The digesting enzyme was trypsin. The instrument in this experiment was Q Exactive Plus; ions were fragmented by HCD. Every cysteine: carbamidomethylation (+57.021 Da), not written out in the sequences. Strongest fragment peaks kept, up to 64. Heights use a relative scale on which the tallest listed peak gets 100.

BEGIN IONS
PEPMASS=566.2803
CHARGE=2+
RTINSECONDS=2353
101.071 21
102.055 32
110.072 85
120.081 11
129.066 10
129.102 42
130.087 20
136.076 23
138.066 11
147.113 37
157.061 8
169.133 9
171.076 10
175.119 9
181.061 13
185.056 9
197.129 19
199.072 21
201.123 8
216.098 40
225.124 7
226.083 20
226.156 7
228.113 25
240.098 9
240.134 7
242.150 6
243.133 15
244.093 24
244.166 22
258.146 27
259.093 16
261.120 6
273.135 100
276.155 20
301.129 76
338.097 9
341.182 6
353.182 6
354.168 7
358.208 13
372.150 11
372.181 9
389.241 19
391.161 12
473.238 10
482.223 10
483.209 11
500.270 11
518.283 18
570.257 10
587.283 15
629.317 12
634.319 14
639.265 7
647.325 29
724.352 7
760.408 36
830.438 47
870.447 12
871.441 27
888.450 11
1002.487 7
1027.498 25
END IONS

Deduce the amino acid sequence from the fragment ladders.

The precursor has m/z 566.2803 and charge 2+, which gives a neutral mass of 1130.546 Da.

y ladder (C-terminus first), start = water + proton (19.018):
y1 147.113: +128.095 = K
y2 276.155: +129.042 = E
y3 389.241: +113.086 = L/I
y4 518.283: +129.042 = E
y5 647.325: +129.042 = E
y6 760.408: +113.083 = L/I
MH+ exceeds the last y ion by 371.15, corresponding to a stretch that the mass alone does not identify

We read the b series from the N-terminus, starting from a proton (1.007):
b2 244.093: +243.086 = a mass that would fit D + Q, or E + N, or G + W
b3 372.150: +128.057 = Q

These steps get as far as <gap 243.086>QLEELEK, leaving the gaps open. Read L as L or I.

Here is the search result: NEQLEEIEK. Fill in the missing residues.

- NE: calculated 243.086, observed 243.086
Peptide mass: 1130.546 Da (calculated).

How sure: 99%
Labelled peaks: 101.071 imm Q, 102.055 imm E, 129.102 y1-H2O, 130.087 y1-NH3, 147.113 y1, 216.098 a2, 226.083 b2-H2O, 244.093 b2, 258.146 y2-H2O, 276.155 y2, 372.150 b3, 389.241 y3, 500.270 y4-H2O, 518.283 y4, 629.317 y5-H2O, 647.325 y5, 760.408 y6, 871.441 y7-NH3